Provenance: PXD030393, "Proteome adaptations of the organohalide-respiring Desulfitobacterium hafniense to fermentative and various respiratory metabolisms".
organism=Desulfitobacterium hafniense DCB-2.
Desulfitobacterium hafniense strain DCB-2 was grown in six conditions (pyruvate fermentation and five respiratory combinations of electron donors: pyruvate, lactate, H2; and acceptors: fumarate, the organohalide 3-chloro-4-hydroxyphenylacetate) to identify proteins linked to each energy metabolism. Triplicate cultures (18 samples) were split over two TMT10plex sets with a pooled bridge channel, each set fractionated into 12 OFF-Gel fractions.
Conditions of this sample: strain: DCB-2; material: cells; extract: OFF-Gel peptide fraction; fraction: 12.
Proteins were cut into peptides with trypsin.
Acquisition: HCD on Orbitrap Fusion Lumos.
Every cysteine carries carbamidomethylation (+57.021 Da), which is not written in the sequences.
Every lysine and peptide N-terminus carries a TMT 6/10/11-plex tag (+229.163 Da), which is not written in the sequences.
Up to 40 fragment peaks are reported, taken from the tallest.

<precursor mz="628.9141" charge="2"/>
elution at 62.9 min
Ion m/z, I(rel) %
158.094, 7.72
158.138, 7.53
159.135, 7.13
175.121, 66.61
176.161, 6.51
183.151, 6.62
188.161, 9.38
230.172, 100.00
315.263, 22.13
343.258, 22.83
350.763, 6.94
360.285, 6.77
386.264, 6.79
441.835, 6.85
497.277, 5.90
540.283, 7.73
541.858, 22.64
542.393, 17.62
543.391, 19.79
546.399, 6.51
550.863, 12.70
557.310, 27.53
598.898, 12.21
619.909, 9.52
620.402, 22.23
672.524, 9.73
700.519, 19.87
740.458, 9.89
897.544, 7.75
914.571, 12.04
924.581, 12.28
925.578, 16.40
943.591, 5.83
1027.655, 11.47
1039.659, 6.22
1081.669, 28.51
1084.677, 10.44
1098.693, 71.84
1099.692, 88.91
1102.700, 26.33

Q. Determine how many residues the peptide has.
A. Residue count: 7.

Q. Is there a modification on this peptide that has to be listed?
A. None to report.

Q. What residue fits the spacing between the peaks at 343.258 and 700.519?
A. It works out to 357.261, which fits lysine (K) with a TMT 6/10/11-plex tag (residue mass 357.258).

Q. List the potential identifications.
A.
#1 IKPLGDR, 0.85

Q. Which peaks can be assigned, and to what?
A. 175.12 y1 | 557.31 y5 | 914.57 y6 | 343.26 b1 | 700.52 b2 | 541.86 b6^2+ | 158.09 y1-NH3 | 540.28 y5-NH3 | 897.54 y6-NH3 | 315.26 a1 | 672.52 a2 | 619.91 precursor-H2O^2+ | 620.40 precursor-NH3^2+ | 230.17 tag ion